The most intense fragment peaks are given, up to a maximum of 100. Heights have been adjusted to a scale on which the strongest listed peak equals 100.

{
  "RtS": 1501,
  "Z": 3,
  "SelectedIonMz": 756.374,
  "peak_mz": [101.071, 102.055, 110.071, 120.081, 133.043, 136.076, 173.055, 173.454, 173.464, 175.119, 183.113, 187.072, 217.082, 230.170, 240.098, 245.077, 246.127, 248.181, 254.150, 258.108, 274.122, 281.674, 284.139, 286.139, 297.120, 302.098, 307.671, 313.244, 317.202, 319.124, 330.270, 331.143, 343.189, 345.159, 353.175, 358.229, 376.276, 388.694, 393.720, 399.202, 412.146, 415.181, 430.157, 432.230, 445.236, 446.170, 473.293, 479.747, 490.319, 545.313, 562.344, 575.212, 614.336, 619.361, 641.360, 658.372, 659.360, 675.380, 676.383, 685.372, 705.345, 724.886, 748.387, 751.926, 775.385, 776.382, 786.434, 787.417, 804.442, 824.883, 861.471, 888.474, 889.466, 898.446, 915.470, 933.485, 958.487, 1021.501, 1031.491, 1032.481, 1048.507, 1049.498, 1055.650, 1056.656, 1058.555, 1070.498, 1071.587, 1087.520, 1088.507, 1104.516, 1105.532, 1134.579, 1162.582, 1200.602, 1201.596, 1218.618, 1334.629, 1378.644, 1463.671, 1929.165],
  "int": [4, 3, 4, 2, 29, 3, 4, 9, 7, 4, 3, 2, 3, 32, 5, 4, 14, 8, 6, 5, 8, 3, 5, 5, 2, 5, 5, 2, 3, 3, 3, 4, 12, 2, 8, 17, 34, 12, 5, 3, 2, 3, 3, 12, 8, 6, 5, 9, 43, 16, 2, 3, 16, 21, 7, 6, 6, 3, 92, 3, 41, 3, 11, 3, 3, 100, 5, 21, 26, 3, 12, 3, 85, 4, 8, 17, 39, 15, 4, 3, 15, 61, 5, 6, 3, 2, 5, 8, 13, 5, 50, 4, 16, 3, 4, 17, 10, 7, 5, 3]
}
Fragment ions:
y1 +K[+229.1629]	376.276
y2 +N	490.319
y3 +E	619.361
y4 +G	676.383
y5 +Q	804.442
y6 +E	933.485
y7 +D	1048.507
y8 +G	1105.532
y9 +I	1218.618
y10 +C[+57.0215]	1378.644
b1 +[+229.1629]-S	317.202
b2 +N[+0.9840]	432.230
b3 +L	545.313
b4 +C[+57.0215]	705.345
b5 +A	776.382
b6 +L	889.466
b7 +C[+57.0215]	1049.498
b8 +I	1162.582
b10 +GD	1334.629
b11 +E	1463.671
y2-NH3	473.293
y4-H2O	658.372
y4-NH3	659.360
y5-H2O	786.434
y5-NH3	787.417
y5-H2O²⁺	393.720
y6-H2O	915.470
y8-H2O	1087.520
y8-NH3	1088.507
y9-H2O	1200.602
b7-H2O	1031.491
b9-H2O	1201.596
a5	748.387
a6	861.471
a7	1021.501
a8	1134.579
internal GD	173.055
internal GE	187.072
internal DE-CO	217.082
internal EQ-H2O	240.098
internal DE	245.077
internal LC[+57.0215]-CO	246.127
internal EQ	258.108
internal LC[+57.0215]	274.122
internal IGD	286.139
internal GDE	302.098
internal C[+57.0215]IG	331.143
internal LC[+57.0215]A	345.159
internal IGDE	415.181
internal GDEQ	430.157
internal C[+57.0215]IGD	446.170
imm(Q)	101.071
imm(E)	102.055
imm(C(cam))	133.043
whole tag	230.170
Peptide: [+229.1629]-SN[+0.9840]LC[+57.0215]ALC[+57.0215]IGDEQGENK[+229.1629]
Reliability: very high, 99%
Modified residues: a TMT 6/10/11-plex tag on the N-terminus, deamidation on N2, carbamidomethylation on C4, carbamidomethylation on C7 and a TMT 6/10/11-plex tag on K16
Monoisotopic mass: 2266.0975 Da
Cleavages seen: 15 of 15
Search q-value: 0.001
Species: Homo sapiens
Precursor neutral mass: 2266.100 Da

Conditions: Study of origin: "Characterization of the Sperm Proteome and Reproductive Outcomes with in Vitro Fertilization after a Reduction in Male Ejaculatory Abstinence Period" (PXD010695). Species sampled: Homo sapiens. Experimental condition: material: sperm from semen; clinical group: normal. enzyme=trypsin. Instrument: Orbitrap Fusion, HCD.